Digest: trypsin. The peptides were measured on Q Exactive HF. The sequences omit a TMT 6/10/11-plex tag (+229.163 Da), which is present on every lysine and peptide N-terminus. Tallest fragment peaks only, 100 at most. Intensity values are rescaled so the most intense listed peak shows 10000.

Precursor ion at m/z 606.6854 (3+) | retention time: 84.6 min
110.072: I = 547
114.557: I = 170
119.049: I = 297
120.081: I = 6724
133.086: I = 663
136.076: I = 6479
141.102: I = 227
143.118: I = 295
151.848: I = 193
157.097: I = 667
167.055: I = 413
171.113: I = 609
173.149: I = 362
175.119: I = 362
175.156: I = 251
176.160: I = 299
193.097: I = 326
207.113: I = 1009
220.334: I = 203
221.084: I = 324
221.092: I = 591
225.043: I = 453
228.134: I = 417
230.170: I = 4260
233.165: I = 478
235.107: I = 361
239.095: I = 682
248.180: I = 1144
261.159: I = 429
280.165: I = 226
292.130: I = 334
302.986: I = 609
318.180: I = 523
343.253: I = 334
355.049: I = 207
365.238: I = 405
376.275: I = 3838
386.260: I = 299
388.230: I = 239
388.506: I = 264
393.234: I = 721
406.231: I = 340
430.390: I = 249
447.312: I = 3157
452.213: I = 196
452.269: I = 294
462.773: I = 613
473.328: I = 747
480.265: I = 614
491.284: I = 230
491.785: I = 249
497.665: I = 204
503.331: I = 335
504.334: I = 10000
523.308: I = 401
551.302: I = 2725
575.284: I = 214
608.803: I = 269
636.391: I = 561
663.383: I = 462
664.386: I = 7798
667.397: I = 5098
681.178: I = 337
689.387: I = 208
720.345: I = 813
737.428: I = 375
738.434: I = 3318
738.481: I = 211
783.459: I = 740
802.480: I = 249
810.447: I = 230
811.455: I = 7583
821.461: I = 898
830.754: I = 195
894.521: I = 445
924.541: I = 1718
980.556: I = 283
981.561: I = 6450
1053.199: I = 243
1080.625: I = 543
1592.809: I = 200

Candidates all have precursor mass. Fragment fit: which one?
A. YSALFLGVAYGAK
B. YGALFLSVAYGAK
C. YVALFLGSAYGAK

YSALFLGVAYGAK, labeled A.

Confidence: 99%
Fragment ions:
Imm-F: 120.081
Imm-Y: 136.076
LG-CO internal: 143.118
GV internal: 157.097
LG internal: 171.113
YG-CO internal: 193.097
AY-CO internal: 207.113
YG internal: 221.092
GVA internal: 228.134
tag ion: 230.170
LF-CO internal: 233.165
AY internal: 235.107
LF internal: 261.159
AYG internal: 292.130
FLG internal: 318.180
a1+: 365.238
y1+: 376.275
b1+: 393.234
y2+: 447.312
a2+: 452.269
b2+: 480.265
y3+: 504.334
a3+: 523.308
b3+: 551.302
a4+: 636.391
b4+: 664.386
y4+: 667.397
y5+: 738.434
a5+: 783.459
b5+: 811.455
y7+: 894.521
b6+: 924.541
b7+: 981.561
b8+: 1080.625